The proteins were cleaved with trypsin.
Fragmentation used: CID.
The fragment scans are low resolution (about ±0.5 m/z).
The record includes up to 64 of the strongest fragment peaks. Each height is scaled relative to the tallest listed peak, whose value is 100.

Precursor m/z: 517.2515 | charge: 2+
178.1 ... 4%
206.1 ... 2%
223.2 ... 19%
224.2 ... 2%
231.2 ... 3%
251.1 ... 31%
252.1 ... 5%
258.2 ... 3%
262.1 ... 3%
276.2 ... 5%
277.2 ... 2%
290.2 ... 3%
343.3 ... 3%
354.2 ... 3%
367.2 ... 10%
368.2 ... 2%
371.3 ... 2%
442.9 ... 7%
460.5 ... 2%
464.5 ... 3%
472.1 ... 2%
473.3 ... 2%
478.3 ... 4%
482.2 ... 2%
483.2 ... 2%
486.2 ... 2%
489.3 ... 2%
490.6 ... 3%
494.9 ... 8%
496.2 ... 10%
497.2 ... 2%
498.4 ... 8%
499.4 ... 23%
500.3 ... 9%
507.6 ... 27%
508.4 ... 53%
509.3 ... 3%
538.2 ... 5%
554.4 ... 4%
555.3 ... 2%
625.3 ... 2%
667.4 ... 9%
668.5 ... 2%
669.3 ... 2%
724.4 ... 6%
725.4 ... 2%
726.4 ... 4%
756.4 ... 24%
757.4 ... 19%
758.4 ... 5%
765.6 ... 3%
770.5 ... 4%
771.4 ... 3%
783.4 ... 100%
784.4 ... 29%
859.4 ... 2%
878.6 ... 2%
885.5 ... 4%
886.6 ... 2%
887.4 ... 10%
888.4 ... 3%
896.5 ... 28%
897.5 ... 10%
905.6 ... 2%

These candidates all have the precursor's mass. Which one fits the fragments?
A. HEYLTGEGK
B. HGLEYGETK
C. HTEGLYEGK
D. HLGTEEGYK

Answer: D

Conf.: very high
Peaks accounted for:
y7: 783.4
prec-H2O 2+: 508.4
b2: 251.1
y7 iso1: 784.4
y8: 896.5
a2: 223.2
b8: 887.4
y4: 496.2
y8 iso1: 897.5
y3: 367.2
b6: 667.4
b7: 724.4
b5: 538.2
y6: 726.4
y4-H2O: 478.3
b3-H2O: 290.2
b8 iso1: 888.4
b7 iso1: 725.4
b6 iso1: 668.5
y3 iso1: 368.2
y4 iso1: 497.2